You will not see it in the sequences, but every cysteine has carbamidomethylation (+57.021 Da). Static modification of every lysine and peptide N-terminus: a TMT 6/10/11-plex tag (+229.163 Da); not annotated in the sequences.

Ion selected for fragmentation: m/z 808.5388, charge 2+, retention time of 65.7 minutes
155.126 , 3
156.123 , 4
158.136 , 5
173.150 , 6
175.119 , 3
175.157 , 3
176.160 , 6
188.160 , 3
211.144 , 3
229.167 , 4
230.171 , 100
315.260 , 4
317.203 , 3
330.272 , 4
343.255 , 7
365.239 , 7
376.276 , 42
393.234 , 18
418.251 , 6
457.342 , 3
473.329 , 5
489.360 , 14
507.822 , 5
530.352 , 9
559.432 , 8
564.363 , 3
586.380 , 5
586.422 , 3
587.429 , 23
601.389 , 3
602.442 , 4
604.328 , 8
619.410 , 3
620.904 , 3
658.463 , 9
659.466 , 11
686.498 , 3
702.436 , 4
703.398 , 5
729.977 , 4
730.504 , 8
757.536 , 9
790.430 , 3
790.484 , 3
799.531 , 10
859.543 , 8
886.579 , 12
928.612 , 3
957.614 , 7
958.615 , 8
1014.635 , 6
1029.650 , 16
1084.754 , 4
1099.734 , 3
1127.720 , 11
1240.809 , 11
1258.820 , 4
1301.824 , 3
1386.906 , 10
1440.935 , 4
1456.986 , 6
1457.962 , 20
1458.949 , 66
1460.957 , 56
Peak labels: 376.276 = y1 +K, 489.360 = y2 +L, 602.442 = y3 +L, 659.466 = y4 +G, 730.504 = y5 +A, 859.543 = y6 +E, 958.615 = y7 +V, 1029.650 = y8 +A, 587.429 = b1 +K, 658.463 = b2 +A, 757.536 = b3 +V, 886.579 = b4 +E, 957.614 = b5 +A, 1014.635 = b6 +G, 507.822 = b6++, 1127.720 = b7 +L, 564.363 = b7++, 1240.809 = b8 +L, 620.904 = b8++, 559.432 = a1, 1099.734 = a7, 799.531 = parent-H2O++, 230.171 = tag ion
Peptide call: KAVEAGLLK
Chance of being right: 99%
PTMs: only the fixed ones
Explained intensity: 50%

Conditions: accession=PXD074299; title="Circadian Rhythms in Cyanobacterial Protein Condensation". The analysed material came from Synechococcus elongatus PCC 7942 = FACHB-805. Sample details: strain: PCC 7942; time: dusk; extract: soluble supernatant fraction. The proteins were cleaved with trypsin. Spectra from Orbitrap Fusion Lumos, fragmentation method HCD.